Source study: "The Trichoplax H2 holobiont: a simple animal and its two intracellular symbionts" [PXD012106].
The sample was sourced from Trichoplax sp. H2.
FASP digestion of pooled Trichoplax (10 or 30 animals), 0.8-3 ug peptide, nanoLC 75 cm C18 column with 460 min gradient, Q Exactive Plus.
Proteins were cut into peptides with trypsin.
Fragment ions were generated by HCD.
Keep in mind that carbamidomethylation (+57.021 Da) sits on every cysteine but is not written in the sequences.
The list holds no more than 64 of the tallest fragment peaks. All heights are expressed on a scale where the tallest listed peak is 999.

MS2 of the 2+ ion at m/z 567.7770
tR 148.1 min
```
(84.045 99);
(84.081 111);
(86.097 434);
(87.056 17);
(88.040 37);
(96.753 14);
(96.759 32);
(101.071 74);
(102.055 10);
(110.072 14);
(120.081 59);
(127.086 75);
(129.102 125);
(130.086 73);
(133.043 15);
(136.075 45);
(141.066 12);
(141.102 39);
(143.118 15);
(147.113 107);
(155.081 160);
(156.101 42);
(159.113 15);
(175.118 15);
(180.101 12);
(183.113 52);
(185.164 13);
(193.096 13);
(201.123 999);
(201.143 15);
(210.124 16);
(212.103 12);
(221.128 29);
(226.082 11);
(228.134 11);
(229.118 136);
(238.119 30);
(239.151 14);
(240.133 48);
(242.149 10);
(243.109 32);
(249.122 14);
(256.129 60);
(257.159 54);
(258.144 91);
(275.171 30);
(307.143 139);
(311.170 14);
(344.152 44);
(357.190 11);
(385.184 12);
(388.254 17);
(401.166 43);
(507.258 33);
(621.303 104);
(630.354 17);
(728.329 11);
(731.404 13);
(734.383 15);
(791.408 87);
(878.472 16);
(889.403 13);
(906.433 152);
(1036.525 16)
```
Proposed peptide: DIDGINSLCK
Reliability: 0.99
Modifications: only the fixed ones
Elemental formula: C46H79N13O18S
Calculated monoisotopic mass: 1133.5387 Da
Bond coverage: 7 of 9
From protein: Serpin domain-containing protein (TRIADDRAFT_63332, B3S279)
Matched peaks: {"imm(K-NH3)": 84.081, "imm(L/I)": 86.097, "imm(N)": 87.056, "a1": 88.040, "y1-H2O": 129.102, "y1-NH3": 130.086, "imm(C(cam))": 133.043, "y1": 147.113, "a2": 201.123, "int(IN)": 228.134, "b2": 229.118, "y2": 307.143, "b4": 401.166, "y4": 507.258, "y5": 621.303, "y6": 734.383, "y7": 791.408, "y8-NH3": 889.403, "y8": 906.433}